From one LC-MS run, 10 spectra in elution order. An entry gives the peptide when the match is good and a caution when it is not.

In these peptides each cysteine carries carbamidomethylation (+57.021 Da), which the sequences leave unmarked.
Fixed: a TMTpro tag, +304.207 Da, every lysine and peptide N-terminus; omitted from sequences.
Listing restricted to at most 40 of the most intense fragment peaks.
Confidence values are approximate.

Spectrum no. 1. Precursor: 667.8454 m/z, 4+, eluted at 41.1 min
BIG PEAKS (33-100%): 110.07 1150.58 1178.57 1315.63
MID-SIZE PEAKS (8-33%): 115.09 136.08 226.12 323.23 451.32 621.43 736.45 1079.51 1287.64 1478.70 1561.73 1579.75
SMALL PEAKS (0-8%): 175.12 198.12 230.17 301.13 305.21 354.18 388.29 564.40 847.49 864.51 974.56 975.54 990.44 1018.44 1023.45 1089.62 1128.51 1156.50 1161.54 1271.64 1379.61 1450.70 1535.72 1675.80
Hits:
1. CRPCGSGVHYTPQQN[+0.9840]GLK (confident)
Formula: C101[13C]14H184N30[15N]4O34S2
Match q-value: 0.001
Taxon: Rattus norvegicus
Order taken from the database: C1-G7, P12-Q13
Ions assigned: 110.07 -> Imm-H; 136.08 -> Imm-Y; 198.12 -> internal PQ-CO; 226.12 -> internal PQ; 301.13 -> internal HY; 305.21 -> cleaved tag; 354.18 -> internal PQQ; 451.32 -> y1; 564.40 -> y2; 621.43 -> y3; 736.45 -> y4; 847.49 -> y5-NH3; 864.51 -> y5; 975.54 -> y6-NH3; 1079.51 -> b7; 1089.62 -> y7; 1150.58 -> a8; 1161.54 -> b8-NH3; 1178.57 -> b8; 1287.64 -> a9; 1315.63 -> b9; 1450.70 -> a10; 1478.70 -> b10; 1561.73 -> b11-H2O; 1579.75 -> b11

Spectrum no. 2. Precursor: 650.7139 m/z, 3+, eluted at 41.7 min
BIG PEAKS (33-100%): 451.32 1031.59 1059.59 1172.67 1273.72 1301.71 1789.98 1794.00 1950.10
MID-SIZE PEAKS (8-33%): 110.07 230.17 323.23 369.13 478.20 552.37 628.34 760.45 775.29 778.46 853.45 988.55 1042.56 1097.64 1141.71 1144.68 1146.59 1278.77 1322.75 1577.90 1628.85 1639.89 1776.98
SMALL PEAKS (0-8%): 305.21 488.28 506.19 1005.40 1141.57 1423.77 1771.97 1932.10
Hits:
1. GR[+14.0157]GSPASGALEPTK (unlikely)
Ions assigned: 305.21 -> cleaved tag; 451.32 -> y1; 552.37 -> y2; 760.45 -> y4-H2O; 778.46 -> y4; 988.55 -> b8; 1031.59 -> a9; 1042.56 -> b9-NH3; 1059.59 -> b9; 1144.68 -> a10; 1172.67 -> b10; 1273.72 -> a11; 1301.71 -> b11

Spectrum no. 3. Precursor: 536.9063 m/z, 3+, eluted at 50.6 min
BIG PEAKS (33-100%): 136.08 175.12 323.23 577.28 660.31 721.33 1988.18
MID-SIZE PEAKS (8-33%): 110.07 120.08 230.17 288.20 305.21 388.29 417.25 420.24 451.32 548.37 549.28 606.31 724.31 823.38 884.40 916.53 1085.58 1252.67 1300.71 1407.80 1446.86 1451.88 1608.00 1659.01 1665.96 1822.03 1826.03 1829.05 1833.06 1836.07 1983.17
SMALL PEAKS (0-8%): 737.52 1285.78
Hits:
1. DEGDYM[+15.9949]CELR isolated at M+1 (confident)
Formula: C59[13C]7H103N15[15N]2O25S2
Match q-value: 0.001
Taxon: Rattus norvegicus
Order taken from the database: none
Ions assigned: 136.08 -> Imm-Y; 175.12 -> y1; 288.20 -> y2; 305.21 -> cleaved tag; 417.25 -> y3; 420.24 -> b1; 549.28 -> b2; 577.28 -> y4; 606.31 -> b3; 660.31 -> y5-CH4SO; 721.33 -> b4; 724.31 -> y5; 823.38 -> y6-CH4SO; 884.40 -> b5

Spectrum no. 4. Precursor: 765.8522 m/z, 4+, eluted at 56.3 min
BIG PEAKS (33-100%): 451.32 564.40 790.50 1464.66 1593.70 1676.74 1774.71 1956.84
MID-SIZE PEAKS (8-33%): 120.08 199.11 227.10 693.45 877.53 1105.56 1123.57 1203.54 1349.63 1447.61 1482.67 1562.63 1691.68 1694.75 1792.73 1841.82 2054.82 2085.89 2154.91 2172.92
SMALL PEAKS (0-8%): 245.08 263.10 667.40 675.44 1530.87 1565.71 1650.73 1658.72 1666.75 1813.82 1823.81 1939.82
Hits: none found

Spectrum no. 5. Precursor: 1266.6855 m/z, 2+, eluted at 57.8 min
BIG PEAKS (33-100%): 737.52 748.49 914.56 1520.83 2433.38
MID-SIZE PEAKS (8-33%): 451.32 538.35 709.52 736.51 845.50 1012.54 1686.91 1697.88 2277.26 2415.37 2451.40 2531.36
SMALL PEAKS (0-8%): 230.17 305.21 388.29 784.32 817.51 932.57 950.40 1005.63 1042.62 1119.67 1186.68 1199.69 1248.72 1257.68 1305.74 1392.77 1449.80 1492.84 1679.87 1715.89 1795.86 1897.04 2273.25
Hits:
1. KPGNNEGSGAPS[+79.9663]PLSK (confident)
Formula: C88[13C]21H182N23[15N]6O36P
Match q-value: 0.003
Taxon: Rattus norvegicus
Order taken from the database: P2-N4, P11-S12, P13-L14
Ions assigned: 305.21 -> cleaved tag; 451.32 -> y1; 538.35 -> y2; 709.52 -> a1; 737.52 -> b1; 748.49 -> y4; 817.51 -> y5-H3PO4; 914.56 -> y6-H3PO4; 1005.63 -> b4; 1012.54 -> y6; 1042.62 -> y8-H3PO4; 1119.67 -> b5; 1186.68 -> y10-H3PO4; 1248.72 -> b6; 1257.68 -> p-H2O++; 1305.74 -> b7; 1392.77 -> b8; 1449.80 -> b9; 1492.84 -> a10; 1520.83 -> b10; 1686.91 -> b12-H3PO4; 1697.88 -> y15-H3PO4; 1795.86 -> y15; 1897.04 -> b14-H3PO4

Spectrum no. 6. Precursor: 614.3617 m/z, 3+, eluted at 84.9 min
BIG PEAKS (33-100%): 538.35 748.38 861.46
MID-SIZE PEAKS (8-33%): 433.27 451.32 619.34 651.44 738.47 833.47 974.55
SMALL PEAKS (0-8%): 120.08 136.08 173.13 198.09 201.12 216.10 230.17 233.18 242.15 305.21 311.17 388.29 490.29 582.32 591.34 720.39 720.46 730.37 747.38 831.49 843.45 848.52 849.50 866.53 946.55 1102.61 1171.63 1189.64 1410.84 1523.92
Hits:
1. QGEELLQSLSK isolated at M+1 (confident)
Formula: C68[13C]14H140N16[15N]4O26
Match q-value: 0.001
Order taken from the database: none
Ions assigned: 173.13 -> internal SL-CO; 198.09 -> internal QS-H2O; 201.12 -> internal SL; 216.10 -> internal QS; 242.15 -> internal LQ; 305.21 -> cleaved tag; 433.27 -> b1; 451.32 -> y1; 490.29 -> b2; 538.35 -> y2; 591.34 -> a3; 619.34 -> b3; 651.44 -> y3; 720.39 -> a4; 720.46 -> y4-H2O; 730.37 -> b4-H2O; 738.47 -> y4; 748.38 -> b4; 833.47 -> a5; 843.45 -> b5-H2O; 848.52 -> y5-H2O; 849.50 -> y5-NH3; 861.46 -> b5; 866.53 -> y5; 946.55 -> a6; 974.55 -> b6; 1102.61 -> b7; 1171.63 -> b8-H2O; 1189.64 -> b8

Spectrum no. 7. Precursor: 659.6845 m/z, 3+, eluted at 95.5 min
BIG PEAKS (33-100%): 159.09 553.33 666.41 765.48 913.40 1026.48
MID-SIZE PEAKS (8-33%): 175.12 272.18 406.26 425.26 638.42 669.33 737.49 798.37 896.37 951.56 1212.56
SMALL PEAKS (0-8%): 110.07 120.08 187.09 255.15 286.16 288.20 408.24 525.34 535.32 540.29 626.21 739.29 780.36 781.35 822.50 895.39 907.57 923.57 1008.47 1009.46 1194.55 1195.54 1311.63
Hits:
1. TFLVWIN[+0.9840]EEDHLR (confident)
Formula: C85[13C]7H138N20[15N]2O26
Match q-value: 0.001
Taxon: Rattus norvegicus
Order taken from the database: none
Ions assigned: 110.07 -> Imm-H; 120.08 -> Imm-F; 159.09 -> Imm-W; 175.12 -> y1; 286.16 -> internal VW; 288.20 -> y2; 406.26 -> b1; 408.24 -> y3-NH3; 425.26 -> y3; 525.34 -> a2; 535.32 -> b2-H2O; 540.29 -> y4; 553.33 -> b2; 638.42 -> a3; 666.41 -> b3; 669.33 -> y5; 737.49 -> a4; 765.48 -> b4; 780.36 -> y6-H2O; 781.35 -> y6-NH3; 798.37 -> y6; 895.39 -> y7-H2O; 896.37 -> y7-NH3; 913.40 -> y7; 923.57 -> a5; 951.56 -> b5; 1008.47 -> y8-H2O; 1009.46 -> y8-NH3; 1026.48 -> y8; 1194.55 -> y9-H2O; 1195.54 -> y9-NH3; 1212.56 -> y9; 1311.63 -> y10

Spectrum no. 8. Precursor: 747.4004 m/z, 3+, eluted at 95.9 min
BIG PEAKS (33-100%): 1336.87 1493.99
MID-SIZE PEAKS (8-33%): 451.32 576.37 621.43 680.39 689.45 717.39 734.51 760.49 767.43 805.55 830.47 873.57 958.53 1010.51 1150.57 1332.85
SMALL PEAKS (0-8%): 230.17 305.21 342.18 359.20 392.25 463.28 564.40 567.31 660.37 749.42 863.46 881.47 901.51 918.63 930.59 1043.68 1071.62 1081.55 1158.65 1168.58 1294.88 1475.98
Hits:
1. DFLSNEASLGAIGTSLPSR isolated at M+1 (confident)
Formula: C91[13C]7H160N24[15N]2O33
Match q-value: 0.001
Taxon: Rattus norvegicus
Order taken from the database: D1-F2, T14-L16, P17-R19
Ions assigned: 305.21 -> cleaved tag; 342.18 -> y3-NH3; 359.20 -> y3; 392.25 -> a1; 567.31 -> b2; 660.37 -> y6; 680.39 -> b3; 717.39 -> y7; 749.42 -> b4-H2O; 767.43 -> b4; 830.47 -> y8; 863.46 -> b5-H2O; 881.47 -> b5; 901.51 -> y9; 958.53 -> y10; 1010.51 -> b6; 1071.62 -> y11; 1081.55 -> b7; 1150.57 -> b8-H2O; 1158.65 -> y12; 1168.58 -> b8

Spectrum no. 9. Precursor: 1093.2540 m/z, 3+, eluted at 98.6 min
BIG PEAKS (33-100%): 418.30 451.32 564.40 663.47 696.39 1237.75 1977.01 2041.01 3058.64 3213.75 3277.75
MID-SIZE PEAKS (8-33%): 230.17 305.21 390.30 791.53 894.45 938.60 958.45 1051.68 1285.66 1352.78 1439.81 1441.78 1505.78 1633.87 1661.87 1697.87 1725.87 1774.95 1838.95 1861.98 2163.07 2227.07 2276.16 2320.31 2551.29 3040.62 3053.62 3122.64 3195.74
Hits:
1. IYDM[+15.9949]DKDGYISN[+0.9840]GELFQVLK (confident)
Formula: C130[13C]21H236N26[15N]6O45S
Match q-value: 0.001
Order taken from the database: Y2-D3, M4-D5, K6-D7, G8-Y9, G13-E14
Ions assigned: 305.21 -> cleaved tag; 390.30 -> a1; 418.30 -> b1; 451.32 -> y1; 564.40 -> y2; 663.47 -> y3; 696.39 -> b3; 791.53 -> y4; 894.45 -> b5-CH4SO; 938.60 -> y5; 958.45 -> b5; 1051.68 -> y6; 1237.75 -> y8; 1352.78 -> y9; 1439.81 -> y10; 1441.78 -> b7-CH4SO; 1505.78 -> b7; 1661.87 -> b9-CH4SO; 1697.87 -> a9; 1725.87 -> b9; 1774.95 -> b10-CH4SO; 1838.95 -> b10; 1861.98 -> b11-CH4SO; 1977.01 -> b12-CH4SO; 2041.01 -> b12; 2163.07 -> b14-CH4SO; 2227.07 -> b14; 2276.16 -> b15-CH4SO; 2320.31 -> y15; 2551.29 -> b17-CH4SO; 3277.75 -> p

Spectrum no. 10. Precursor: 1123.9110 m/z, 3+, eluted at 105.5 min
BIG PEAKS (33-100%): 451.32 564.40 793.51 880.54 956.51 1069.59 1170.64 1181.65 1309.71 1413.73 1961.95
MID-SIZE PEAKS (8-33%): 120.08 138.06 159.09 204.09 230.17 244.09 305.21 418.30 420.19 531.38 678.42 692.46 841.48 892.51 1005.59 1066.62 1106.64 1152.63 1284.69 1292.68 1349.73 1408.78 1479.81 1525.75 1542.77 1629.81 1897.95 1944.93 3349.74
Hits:
1. ILM[+15.9949]YDITNEESFNAVQDWSTQIK (confident)
Formula: C138[13C]14H235N31[15N]4O48S
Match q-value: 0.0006
Order taken from the database: F12-N13
Ions assigned: 120.08 -> Imm-F; 159.09 -> Imm-W; 244.09 -> internal NE; 305.21 -> cleaved tag; 418.30 -> b1; 420.19 -> internal SFNA; 451.32 -> y1; 531.38 -> b2; 564.40 -> y2; 678.42 -> b3; 692.46 -> y3; 793.51 -> y4; 841.48 -> b4; 880.54 -> y5; 892.51 -> b5-CH4SO; 956.51 -> b5; 1005.59 -> b6-CH4SO; 1066.62 -> y6; 1069.59 -> b6; 1106.64 -> b7-CH4SO; 1152.63 -> b7-H2O; 1170.64 -> b7; 1181.65 -> y7; 1284.69 -> b8; 1292.68 -> y8-NH3; 1309.71 -> y8; 1349.73 -> b9-CH4SO; 1408.78 -> y9; 1413.73 -> b9; 1479.81 -> y10; 1525.75 -> b10-NH3; 1542.77 -> b10; 1629.81 -> b11; 1897.95 -> b14-CH4SO; 1944.93 -> b14-NH3; 1961.95 -> b14

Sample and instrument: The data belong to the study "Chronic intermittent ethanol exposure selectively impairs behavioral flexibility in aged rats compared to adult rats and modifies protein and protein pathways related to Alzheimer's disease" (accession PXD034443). Derived from Rattus norvegicus. Experimental condition: material: hippocampus; time: young adult (8 weeks old at start); tmt mix: ethanol gavage and water gavage rats; fraction: 3. Cleaved with trypsin. Spectra were acquired on Q Exactive HF.